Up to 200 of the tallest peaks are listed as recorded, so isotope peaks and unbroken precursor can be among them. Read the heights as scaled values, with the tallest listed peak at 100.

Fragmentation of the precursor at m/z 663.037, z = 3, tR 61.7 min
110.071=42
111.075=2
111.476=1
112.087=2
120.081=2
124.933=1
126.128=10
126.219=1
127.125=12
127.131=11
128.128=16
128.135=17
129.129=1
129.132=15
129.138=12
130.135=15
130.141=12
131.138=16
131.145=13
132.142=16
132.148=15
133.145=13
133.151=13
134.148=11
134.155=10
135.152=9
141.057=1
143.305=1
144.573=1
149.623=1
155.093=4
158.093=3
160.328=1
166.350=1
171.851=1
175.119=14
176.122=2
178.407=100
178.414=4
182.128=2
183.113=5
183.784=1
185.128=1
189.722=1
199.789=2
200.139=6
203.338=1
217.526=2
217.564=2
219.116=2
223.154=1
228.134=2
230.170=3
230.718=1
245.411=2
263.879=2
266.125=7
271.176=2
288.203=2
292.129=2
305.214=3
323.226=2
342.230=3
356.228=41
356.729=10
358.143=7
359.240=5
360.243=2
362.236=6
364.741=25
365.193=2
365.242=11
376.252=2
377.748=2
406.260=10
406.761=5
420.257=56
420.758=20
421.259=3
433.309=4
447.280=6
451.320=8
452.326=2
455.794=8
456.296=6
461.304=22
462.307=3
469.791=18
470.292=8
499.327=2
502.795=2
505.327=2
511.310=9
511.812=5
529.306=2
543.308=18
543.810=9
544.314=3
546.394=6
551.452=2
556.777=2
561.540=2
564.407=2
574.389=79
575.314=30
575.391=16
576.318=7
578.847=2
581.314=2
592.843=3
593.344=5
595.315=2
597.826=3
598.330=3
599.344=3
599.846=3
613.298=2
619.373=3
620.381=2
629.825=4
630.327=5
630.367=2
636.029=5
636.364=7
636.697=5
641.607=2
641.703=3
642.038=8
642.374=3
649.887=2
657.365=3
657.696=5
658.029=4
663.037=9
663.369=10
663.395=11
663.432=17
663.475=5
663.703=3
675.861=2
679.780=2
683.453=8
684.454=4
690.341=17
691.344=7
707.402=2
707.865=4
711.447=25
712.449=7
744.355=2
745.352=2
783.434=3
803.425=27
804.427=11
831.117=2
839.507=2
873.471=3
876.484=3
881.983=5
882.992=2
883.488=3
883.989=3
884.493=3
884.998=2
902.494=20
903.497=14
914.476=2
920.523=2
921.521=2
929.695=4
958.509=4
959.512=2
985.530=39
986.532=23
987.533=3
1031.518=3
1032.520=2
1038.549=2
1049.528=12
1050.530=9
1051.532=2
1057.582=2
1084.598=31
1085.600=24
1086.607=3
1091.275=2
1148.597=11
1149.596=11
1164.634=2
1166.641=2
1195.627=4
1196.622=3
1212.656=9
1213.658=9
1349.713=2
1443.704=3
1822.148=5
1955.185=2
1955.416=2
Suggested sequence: [TMTpro]-GVLHQVM[Oxidation]VLDSEALR
Match confidence: secure
PTMs: a TMTpro tag on the N-terminus and oxidation on M7
Chemical formula: C80[13C]7H148N22[15N]2O26S
Calculated mass: 1986.0893 Da
Matched intensity: 70%
Bonds covered: 13 of 14
From protein: DnaJ homolog subfamily C member 11 (DNAJC11, Q9NVH1)
Organism: Homo sapiens
Residues the ladder does not order: S11-E12
Interpreted peaks:
110.071,immonium H
111.075,immonium H isotope
112.087,immonium R-NH3
126.128,reporter ion
127.125,reporter ion
127.131,reporter ion
128.128,reporter ion
128.135,reporter ion
129.129,reporter ion
129.132,reporter ion
129.138,reporter ion
130.135,reporter ion
130.141,reporter ion
131.138,reporter ion
131.145,reporter ion
132.142,reporter ion
132.148,reporter ion
133.145,reporter ion
133.151,reporter ion
134.148,reporter ion
134.155,reporter ion
135.152,reporter ion
158.093,y(1)-NH3
175.119,y(1)
176.122,y(1) isotope
185.128,internal AL
200.139,internal QV-CO
228.134,internal QV
266.125,internal HQ
271.176,y(2)-NH3
288.203,y(2)
305.214,intact tag
356.228,b(4)^2+
356.729,b(4)^2+ isotope
359.240,y(3)
360.243,y(3) isotope
362.236,b(1)
365.193,internal HQV
420.257,b(5)^2+
420.758,b(5)^2+ isotope
421.259,b(5)^2+ 2nd isotope
433.309,a(2)
461.304,b(2)
462.307,b(2) isotope
469.791,b(6)^2+
470.292,b(6)^2+ isotope
543.308,b(7)^2+
543.810,b(7)^2+ isotope
544.314,b(7)^2+ 2nd isotope
546.394,a(3)
574.389,b(3)
575.314,y(5)
575.391,b(3) isotope
576.318,y(5) isotope
592.843,b(8)^2+
593.344,b(8)^2+ isotope
629.825,y(11)-H2O^2+
630.327,y(11)-H2O^2+ isotope
641.703,precursor-CH4SO^3+
657.365,precursor-NH3^3+
657.696,precursor-NH3^3+ isotope
658.029,precursor-NH3^3+ 2nd isotope
663.037,precursor^3+
663.369,precursor^3+ isotope
683.453,a(4)
684.454,a(4) isotope
690.341,y(6)
691.344,y(6) isotope
711.447,b(4)
712.449,b(4) isotope
803.425,y(7)
804.427,y(7) isotope
839.507,b(5)
902.494,y(8)
903.497,y(8) isotope
985.530,y(9)-CH4SO
986.532,y(9)-CH4SO isotope
987.533,y(9)-CH4SO 2nd isotope
1031.518,y(9)-H2O
1032.520,y(9)-H2O isotope
1049.528,y(9)
1050.530,y(9) isotope
1051.532,y(9) 2nd isotope
1084.598,y(10)-CH4SO
1085.600,y(10)-CH4SO isotope
1086.607,y(10)-CH4SO 2nd isotope
1148.597,y(10)
1149.596,y(10) isotope
1212.656,y(11)-CH4SO
1213.658,y(11)-CH4SO isotope
1349.713,y(12)-CH4SO

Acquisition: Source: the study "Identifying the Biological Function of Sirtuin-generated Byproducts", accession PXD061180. The sample analysed here came from Homo sapiens. The study asks whether O-acetyl-ADP-ribose, a byproduct of sirtuin deacetylation, and related metabolites bind proteins. HCT116 cell lysates were treated with water or each metabolite, heated over a temperature gradient, and the soluble proteome was quantified in one TMTpro multiplex using a proteome integral solubility (PISA) assay. The runs are basic reversed-phase fractions of that single multiplex. The sample: strain: HCT116; material: cell lysate; extract: soluble fraction after 48-58 °C heat gradient; multiplexed treatments: water control, O-acetyl-ADP-ribose, ADP-ribose, nicotinamide, NAD, AMP (1 mM each). The proteins had been digested by trypsin. Acquisition: HCD on Orbitrap Fusion Lumos.